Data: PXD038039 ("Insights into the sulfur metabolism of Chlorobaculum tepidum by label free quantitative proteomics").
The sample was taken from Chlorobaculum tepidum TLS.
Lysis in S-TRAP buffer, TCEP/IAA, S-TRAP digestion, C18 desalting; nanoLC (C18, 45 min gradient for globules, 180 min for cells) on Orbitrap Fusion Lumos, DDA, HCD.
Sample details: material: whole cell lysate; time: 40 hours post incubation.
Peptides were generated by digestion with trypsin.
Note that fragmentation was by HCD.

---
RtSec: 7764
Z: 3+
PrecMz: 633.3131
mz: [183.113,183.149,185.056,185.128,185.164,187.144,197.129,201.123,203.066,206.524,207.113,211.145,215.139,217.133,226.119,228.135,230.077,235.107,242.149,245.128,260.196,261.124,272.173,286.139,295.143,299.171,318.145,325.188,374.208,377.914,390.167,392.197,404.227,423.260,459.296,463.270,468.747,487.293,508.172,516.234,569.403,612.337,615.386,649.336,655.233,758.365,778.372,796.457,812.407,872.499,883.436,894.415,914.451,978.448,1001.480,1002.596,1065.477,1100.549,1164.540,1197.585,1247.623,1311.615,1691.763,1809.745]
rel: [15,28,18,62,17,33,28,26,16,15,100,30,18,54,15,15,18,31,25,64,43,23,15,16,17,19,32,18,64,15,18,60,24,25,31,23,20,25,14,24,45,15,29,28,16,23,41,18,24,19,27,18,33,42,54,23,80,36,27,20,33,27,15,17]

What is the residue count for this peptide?
Number of residues: 17.

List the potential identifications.
IAGTPFFVSGYEIHM(ox)GR (prob. 99%)

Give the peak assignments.
- 185.128: b2
- 242.149: b3
- 325.188: b4-H2O
- 516.234: y4
- 758.365: y6
- 778.372: y13²⁺
- 914.451: y8-CH4SO
- 978.448: y8
- 1001.480: y9-CH4SO
- 1065.477: y9
- 1100.549: y10-CH4SO
- 1164.540: y10
- 1247.623: y11-CH4SO
- 1311.615: y11